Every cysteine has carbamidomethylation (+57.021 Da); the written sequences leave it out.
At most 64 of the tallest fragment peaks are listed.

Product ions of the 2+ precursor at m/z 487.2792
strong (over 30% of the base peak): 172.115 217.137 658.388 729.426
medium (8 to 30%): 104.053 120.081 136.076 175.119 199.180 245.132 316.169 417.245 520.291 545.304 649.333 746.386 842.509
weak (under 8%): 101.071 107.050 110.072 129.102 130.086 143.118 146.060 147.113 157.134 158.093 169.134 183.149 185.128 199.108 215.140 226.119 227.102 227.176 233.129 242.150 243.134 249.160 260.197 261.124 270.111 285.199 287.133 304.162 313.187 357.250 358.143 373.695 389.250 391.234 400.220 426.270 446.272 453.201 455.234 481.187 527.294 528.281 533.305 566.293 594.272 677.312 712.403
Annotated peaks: y1+ +R (175.119), y2+ +E (304.162), y3+ +L (417.245), y4+ +Q (545.304), y5+ +L (658.388), y6+ +A (729.426), y7+ +L (842.509), b2+ +ML (245.132), b3+ +A (316.169), y1-NH3+ (158.093), y2-NH3+ (287.133), y3-NH3+ (400.220), y4-H2O+ (527.294), y4-NH3+ (528.281), y6-NH3+ (712.403), a2+ (217.137), internal-LA-CO (157.134), internal-LA (185.128), internal-LE-CO (215.140), internal-LQ (242.150), internal-LE (243.134), internal-ALQ (313.187), internal-LALQ (426.270), imm(Q) (101.071), imm(M) (104.053)
Leading candidate: MLALQLER
Posterior probability: 99%
Formula: C42H76N12O12S; Calculated monoisotopic mass: 972.5426 Da; Error: +1.2 ppm; Bond coverage: 7 of 7; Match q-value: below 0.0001; From protein: Pyridoxal phosphate homeostasis protein (HCBAA847_0881, A0AAI8MMP5); Location: 1-8; Organism: Helicobacter cinaedi; Observed mass: 972.544 Da; Order not shown by the fragments: none

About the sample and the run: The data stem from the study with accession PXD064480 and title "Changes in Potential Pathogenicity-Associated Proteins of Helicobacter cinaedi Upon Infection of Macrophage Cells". Origin (species): Helicobacter cinaedi CCUG 18818 = ATCC BAA-847. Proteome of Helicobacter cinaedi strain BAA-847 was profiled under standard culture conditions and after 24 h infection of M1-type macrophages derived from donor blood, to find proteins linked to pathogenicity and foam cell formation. Sample details: strain: ATCC BAA-847. The digestion used trypsin. The measurements were made on Q Exactive HF.